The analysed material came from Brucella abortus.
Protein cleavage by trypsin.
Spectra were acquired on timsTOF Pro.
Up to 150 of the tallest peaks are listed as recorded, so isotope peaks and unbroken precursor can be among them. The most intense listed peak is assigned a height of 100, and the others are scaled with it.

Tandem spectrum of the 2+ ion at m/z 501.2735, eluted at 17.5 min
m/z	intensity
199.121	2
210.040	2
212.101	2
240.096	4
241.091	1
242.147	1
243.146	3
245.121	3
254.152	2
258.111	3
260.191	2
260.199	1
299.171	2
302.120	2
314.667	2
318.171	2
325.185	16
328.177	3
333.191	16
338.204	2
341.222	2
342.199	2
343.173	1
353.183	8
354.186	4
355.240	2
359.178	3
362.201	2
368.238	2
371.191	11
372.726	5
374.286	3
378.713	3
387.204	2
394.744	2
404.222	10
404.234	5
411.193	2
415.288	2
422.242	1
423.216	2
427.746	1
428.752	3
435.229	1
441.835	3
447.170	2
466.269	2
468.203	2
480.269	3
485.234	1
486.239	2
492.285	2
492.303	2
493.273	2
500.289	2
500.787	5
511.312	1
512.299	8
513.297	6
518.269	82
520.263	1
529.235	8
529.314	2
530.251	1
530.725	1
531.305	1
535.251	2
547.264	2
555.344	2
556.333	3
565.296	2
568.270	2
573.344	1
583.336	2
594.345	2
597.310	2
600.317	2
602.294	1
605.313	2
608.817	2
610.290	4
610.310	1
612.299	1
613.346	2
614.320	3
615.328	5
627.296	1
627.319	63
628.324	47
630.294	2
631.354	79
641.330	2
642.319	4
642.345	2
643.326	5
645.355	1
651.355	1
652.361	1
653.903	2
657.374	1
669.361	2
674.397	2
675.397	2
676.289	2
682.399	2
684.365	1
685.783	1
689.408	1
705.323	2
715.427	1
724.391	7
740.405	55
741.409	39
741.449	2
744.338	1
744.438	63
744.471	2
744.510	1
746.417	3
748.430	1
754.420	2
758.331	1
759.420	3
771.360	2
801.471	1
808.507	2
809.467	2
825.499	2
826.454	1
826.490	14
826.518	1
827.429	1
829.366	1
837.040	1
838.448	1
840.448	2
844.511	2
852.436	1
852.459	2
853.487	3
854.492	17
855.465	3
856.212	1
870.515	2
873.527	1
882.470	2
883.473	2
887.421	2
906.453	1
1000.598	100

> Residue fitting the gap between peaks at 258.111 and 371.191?
They sit 113.080 apart, and that matches leucine or isoleucine (L/I) (residue mass 113.084).

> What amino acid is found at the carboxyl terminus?
Residue: arginine (R).

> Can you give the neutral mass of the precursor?
Applying (m/z − 1.00728) × 2 yields 1000.532 Da.

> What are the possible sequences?
EQILNAASR
Certainty: 99%
Lower-ranked matches: none in contention

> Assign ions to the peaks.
[(518.27, "y(5)"), (631.35, "y(6)"), (744.44, "y(7)"), (740.41, "b(7)"), (741.41, "b(7) iso1"), (854.49, "y(8)-H2O"), (333.19, "y(3)"), (371.19, "b(3)"), (404.22, "y(4)"), (353.18, "b(3)-H2O"), (372.73, "y(7)²⁺"), (240.10, "b(2)-H2O"), (354.19, "b(3)-H2O iso1"), (614.32, "y(6)-NH3"), (258.11, "b(2)"), (855.47, "y(8)-NH3"), (245.12, "y(2)-NH3"), (341.22, "internal ILN"), (613.35, "y(6)-H2O"), (466.27, "b(4)-H2O"), (299.17, "internal LNA"), (387.20, "y(4)-NH3"), (669.36, "b(6)"), (651.36, "b(6)-H2O"), (827.43, "b(8)"), (427.75, "y(8)-H2O²⁺"), (652.36, "b(6)-H2O iso1")]

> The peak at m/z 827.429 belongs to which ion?
Ion b(8) is the peak at m/z 827.429: the first 8 residues (EQILNAAS), charge 1+.